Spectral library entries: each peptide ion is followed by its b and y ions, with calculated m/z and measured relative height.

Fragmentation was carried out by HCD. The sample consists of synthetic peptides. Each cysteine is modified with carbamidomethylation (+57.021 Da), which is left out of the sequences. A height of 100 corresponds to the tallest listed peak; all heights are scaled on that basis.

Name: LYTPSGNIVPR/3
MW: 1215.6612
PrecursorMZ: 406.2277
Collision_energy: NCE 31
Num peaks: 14
136.589 4 y2++
175.119 39 y1
186.124 2 y3++
272.172 100 y2
277.155 14 b2
371.240 60 y3
378.202 5 b3
420.240 2 y8++
484.324 23 y4
598.367 4 y5
655.389 3 y6
733.352 5 b7
742.421 6 y7
839.473 3 y8

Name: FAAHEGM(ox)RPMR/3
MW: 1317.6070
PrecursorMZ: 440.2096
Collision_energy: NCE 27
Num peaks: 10
175.119 16 y1
219.113 31 b2
290.150 3 b3
382.189 12 y6++
427.209 2 b4
446.710 22 y7++
515.240 35 y8++
550.758 100 y9++
556.251 1 b5
586.277 59 y10++

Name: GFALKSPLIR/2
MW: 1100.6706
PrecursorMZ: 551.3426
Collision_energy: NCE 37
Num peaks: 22
175.119 21 y1
205.097 78 b2
276.134 75 b3
288.203 2 y2
293.190 1 y5++
351.203 1 b7++
357.237 8 y6++
389.218 2 b4
401.287 2 y3
413.779 3 y7++
449.298 7 y8++
464.287 1 b9++
498.340 40 y4
517.313 1 b5
522.832 3 y9++
585.372 100 y5
604.345 3 b6
713.467 86 y6
814.482 1 b8
826.551 34 y7
897.588 26 y8
927.566 1 b9